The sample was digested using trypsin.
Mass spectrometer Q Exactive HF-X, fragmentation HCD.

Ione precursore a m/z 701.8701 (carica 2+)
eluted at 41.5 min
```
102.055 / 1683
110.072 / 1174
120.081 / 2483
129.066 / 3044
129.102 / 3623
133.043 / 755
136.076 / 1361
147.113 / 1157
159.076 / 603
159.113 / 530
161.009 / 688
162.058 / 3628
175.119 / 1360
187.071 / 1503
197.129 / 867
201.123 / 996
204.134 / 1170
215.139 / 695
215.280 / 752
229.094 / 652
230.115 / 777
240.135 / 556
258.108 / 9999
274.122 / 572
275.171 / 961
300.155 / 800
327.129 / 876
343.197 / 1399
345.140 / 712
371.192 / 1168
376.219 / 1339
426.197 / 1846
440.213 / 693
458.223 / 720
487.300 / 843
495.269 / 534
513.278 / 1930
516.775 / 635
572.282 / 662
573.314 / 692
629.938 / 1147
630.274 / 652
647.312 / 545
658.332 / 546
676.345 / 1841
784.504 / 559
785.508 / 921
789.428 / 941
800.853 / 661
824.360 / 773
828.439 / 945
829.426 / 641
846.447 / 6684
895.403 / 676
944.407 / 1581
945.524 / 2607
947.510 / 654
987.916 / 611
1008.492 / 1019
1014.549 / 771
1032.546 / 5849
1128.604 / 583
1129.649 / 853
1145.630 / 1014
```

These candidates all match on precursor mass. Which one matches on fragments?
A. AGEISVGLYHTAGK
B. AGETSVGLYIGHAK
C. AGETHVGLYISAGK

A - AGEISVGLYHTAGK.

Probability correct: 99%
Marked peaks: 102.055 -> imm(E); 110.072 -> imm(H); 129.066 -> b2; 129.102 -> y1-H2O; 136.076 -> imm(Y); 147.113 -> y1; 159.076 -> int. GE-CO; 187.071 -> int. GE; 201.123 -> int. IS; 204.134 -> y2; 230.115 -> a3; 258.108 -> b3; 275.171 -> y3; 300.155 -> int. GEI; 343.197 -> a4; 371.192 -> b4; 376.219 -> y4; 440.213 -> b5-H2O; 458.223 -> b5; 495.269 -> y5-H2O; 513.278 -> y5; 516.775 -> y10^2+; 573.314 -> y11^2+; 658.332 -> y6-H2O; 676.345 -> y6; 789.428 -> y7; 828.439 -> y8-H2O; 829.426 -> y8-NH3; 846.447 -> y8; 945.524 -> y9; 1032.546 -> y10; 1128.604 -> y11-NH3; 1145.630 -> y11